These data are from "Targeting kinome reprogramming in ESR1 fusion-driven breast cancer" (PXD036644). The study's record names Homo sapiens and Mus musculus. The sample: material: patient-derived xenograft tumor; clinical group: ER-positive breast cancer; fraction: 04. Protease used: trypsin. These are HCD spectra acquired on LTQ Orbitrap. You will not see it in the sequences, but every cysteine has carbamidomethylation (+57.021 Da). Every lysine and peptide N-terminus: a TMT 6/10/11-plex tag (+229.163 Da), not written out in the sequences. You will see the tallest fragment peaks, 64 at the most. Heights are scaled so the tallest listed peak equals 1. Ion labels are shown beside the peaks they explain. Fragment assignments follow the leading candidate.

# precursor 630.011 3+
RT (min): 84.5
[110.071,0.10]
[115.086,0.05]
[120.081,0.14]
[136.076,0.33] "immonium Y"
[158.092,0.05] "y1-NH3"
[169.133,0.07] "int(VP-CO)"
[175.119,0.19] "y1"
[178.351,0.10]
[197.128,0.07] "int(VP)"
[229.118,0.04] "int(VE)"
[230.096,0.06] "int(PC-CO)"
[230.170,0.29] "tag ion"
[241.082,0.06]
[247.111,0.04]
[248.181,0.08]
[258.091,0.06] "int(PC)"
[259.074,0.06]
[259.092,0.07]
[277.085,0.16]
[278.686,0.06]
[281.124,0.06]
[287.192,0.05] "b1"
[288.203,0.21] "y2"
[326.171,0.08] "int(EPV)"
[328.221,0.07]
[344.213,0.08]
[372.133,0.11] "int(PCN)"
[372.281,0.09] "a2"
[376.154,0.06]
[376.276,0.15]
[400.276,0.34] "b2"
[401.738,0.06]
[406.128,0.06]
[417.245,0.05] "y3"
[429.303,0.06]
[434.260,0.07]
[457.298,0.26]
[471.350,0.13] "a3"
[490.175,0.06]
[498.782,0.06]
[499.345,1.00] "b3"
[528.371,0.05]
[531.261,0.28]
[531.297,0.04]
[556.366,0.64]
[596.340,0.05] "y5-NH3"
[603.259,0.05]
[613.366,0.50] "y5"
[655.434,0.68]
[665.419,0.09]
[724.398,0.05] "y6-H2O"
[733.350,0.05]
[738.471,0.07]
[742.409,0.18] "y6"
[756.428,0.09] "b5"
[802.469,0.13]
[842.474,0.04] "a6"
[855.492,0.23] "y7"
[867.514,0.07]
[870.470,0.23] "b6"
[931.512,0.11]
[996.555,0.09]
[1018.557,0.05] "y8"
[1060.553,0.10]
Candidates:
* GLVPCNYLEPVELR [0.99]
Modified residues: only the fixed ones; Chemical formula: C82[13C]4H139N20[15N]O24S; Calculated mass: 1887.0127 Da; Intensity explained: 51%; Cleavages seen: 11 of 13; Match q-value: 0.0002; Residues the ladder does not order: P4-C5, P10-V11